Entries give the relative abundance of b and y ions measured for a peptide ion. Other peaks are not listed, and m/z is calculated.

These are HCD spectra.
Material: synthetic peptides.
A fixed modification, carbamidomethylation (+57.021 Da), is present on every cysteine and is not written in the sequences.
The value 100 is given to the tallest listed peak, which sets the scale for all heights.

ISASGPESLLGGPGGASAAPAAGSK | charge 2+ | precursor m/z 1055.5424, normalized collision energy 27
147.113 3 y1
234.145 3 y2
291.166 13 y3
362.203 7 y4
530.293 61 y6
601.330 13 y7
642.309 8 b7
672.367 6 y8
729.341 5 b8
759.400 12 y9
830.437 7 y10
842.425 16 b9
847.939 22 y20++
876.450 21 y21++
887.458 7 y11
919.966 11 y22++
955.509 26 b10
999.000 4 y24++
1012.531 8 b11
1041.532 36 y13
1069.552 9 b12
1098.554 31 y14
1155.575 100 y15
1268.659 40 y16
1351.685 5 b16
1381.743 11 y17
1468.775 12 y18
1509.754 5 b18
1580.792 16 b19
1694.871 2 y20

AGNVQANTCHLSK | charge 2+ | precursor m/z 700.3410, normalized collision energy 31
129.066 6 b2
147.113 11 y1
234.145 26 y2
243.109 83 b3
342.177 48 b4
347.229 12 y3
470.236 7 b5
484.288 16 y4
529.756 9 y9++
541.273 7 b6
579.290 19 y10++
627.288 2 b12++
636.312 12 y11++
644.318 13 y5
664.822 8 y12++
745.366 20 y6
859.409 46 y7
930.446 100 y8
1053.453 8 b10
1058.505 79 y9
1157.573 12 y10
1166.537 11 b11
1253.569 4 b12

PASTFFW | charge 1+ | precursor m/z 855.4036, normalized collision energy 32
169.097 81 b2
205.097 36 y1
256.129 100 b3
352.166 90 y2
357.177 93 b4
504.245 84 b5

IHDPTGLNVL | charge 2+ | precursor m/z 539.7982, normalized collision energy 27
132.102 8 y1
231.170 14 y2
251.150 4 b2
345.213 2 y3
366.177 6 b3
367.695 8 b7++
424.717 28 b8++
474.251 20 b9++
483.256 2 y9++
564.278 5 b5
621.299 14 b6
734.383 23 b7
848.426 100 b8
947.495 16 b9

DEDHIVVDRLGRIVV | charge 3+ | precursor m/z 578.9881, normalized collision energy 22
118.086 18 y1
245.077 20 b2
360.104 9 b3
406.777 33 y7++
497.163 29 b4
513.825 24 y9++
540.259 16 b9++
563.359 100 y10++
610.247 24 b5
619.901 78 y11++
688.430 42 y12++
709.315 16 b6
745.944 69 y13++
923.411 11 b8

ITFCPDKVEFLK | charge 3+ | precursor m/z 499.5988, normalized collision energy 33
147.113 28 y1
215.139 21 b2
260.197 12 y2
382.239 1 y6++
407.265 12 y3
439.753 2 y7++
481.244 2 b8++
488.279 36 y8++
536.308 12 y4
568.294 69 y9++
619.300 1 b10++
635.376 11 y5
641.829 26 y10++
692.352 54 y11++
763.471 12 y6
878.498 7 y7
975.551 100 y8
1135.582 16 y9
1237.592 2 b10

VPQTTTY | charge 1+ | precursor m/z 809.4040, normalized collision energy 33
197.128 34 b2
283.129 41 y2
325.187 42 b3
426.235 43 b4
485.224 9 y4
527.282 21 b5
613.283 10 y5
628.330 8 b6
710.336 100 y6

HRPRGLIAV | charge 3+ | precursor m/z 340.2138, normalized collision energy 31
118.086 58 y1
189.123 18 y2
274.164 8 b4++
294.167 20 b2
302.675 48 b5++
359.217 100 b6++
415.759 75 b7++
451.278 22 b8++
604.343 5 b5
717.427 11 b6
830.511 6 b7